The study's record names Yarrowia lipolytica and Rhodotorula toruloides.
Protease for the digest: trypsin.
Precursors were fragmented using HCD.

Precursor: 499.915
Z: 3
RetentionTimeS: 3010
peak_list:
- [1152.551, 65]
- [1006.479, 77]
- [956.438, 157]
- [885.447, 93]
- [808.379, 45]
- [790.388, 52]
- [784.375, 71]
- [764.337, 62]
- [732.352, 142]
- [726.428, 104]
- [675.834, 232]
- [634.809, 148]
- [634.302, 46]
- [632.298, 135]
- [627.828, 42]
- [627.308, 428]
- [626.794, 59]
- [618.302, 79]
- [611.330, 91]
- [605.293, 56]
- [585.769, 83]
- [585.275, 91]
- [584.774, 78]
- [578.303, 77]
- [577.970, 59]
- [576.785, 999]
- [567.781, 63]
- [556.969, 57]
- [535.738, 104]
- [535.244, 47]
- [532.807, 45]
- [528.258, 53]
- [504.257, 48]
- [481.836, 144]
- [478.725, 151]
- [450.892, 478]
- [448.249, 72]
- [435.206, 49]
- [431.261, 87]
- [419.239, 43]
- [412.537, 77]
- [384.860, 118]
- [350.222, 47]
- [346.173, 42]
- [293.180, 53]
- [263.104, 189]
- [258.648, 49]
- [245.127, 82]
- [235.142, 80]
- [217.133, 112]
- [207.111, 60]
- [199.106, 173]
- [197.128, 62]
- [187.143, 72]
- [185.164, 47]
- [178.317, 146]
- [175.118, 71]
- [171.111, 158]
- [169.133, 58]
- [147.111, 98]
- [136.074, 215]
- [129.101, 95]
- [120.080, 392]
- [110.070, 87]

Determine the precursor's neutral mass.
The m/z less the proton mass (1.00728), all multiplied by 3, is 1496.723 Da.

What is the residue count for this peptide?
The peptide is 14 residues long.

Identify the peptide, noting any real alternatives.
1. FPTPVSHGEDLGNK - confident

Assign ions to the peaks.
y11²⁺ = 576.785, y13³⁺ = 450.892, y12²⁺ = 627.308, Imm-F = 120.080, y13²⁺ = 675.834, int(PT) = 199.106, int(LG) = 171.111, y9 = 956.438, y9²⁺ = 478.725, y7 = 732.352, y11³⁺ = 384.860, a2 = 217.133, y1 = 147.111, y1-H2O = 129.101, y4 = 431.261, Imm-H = 110.070, b2 = 245.127, y12-H2O²⁺ = 618.302, y11 = 1152.551, y11-H2O²⁺ = 567.781, int(PV) = 197.128, int(PV-CO) = 169.133, y10²⁺ = 528.258, y8²⁺ = 435.206, b3 = 346.173